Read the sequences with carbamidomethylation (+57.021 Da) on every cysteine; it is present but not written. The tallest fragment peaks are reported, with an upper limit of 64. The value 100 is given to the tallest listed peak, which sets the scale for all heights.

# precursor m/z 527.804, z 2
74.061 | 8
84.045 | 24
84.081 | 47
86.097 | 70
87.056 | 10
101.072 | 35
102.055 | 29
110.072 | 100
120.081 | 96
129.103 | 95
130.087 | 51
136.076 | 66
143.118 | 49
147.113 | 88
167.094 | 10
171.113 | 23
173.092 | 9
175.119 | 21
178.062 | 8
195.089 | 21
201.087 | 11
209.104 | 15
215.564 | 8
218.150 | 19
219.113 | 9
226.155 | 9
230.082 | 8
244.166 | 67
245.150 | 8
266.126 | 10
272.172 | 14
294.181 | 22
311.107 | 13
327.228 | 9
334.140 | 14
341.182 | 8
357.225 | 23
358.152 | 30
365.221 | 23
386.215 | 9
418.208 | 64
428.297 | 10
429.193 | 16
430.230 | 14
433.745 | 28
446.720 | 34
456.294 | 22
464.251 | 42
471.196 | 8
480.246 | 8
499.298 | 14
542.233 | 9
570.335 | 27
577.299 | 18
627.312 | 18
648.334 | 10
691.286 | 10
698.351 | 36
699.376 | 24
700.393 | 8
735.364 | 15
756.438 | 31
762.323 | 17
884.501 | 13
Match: AVQGSILNPR
Probability correct: 99%
Chemical formula: C45H79N15O14
Calculated monoisotopic mass: 1053.5931 Da
Matched intensity: 20%
Backbone bonds with an ion: 6 of 9
Protein: Letm1 RBD domain-containing protein (Esi_0052_0006, D8LP03)
Organism: Ectocarpus siliculosus
Order not shown by the fragments: A1-V2, G4-I6
Marked peaks:
ion	m/z
y1	175.119
y2	272.172
y3	386.215
y4	499.298
y7	756.438
y8	884.501
b2	171.113
y8-H2O^2	433.745
a2	143.118
immonium Q-NH3	84.045
immonium L/I	86.097
immonium N	87.056
immonium Q	101.072
Likely co-fragmented peptide: YGHAFDAFK/2 at m/z 528.25, with y1 147.113, y2 294.181, b3 358.152, y3 365.221, y4 480.246, y5 627.312, b6 691.286, y6 698.351, b7 762.323

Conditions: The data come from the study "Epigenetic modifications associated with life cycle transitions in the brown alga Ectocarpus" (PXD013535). organism=Ectocarpus siliculosus. Recorded for this sample: strain: Ec32; material: histones from isolated nuclei; extract: acid-extracted histones, SDS-PAGE gel band, protease digest. The proteins underwent trypsin digestion. The peptide ions were fragmented by HCD; the mass spectrometer was Q Exactive HF-X.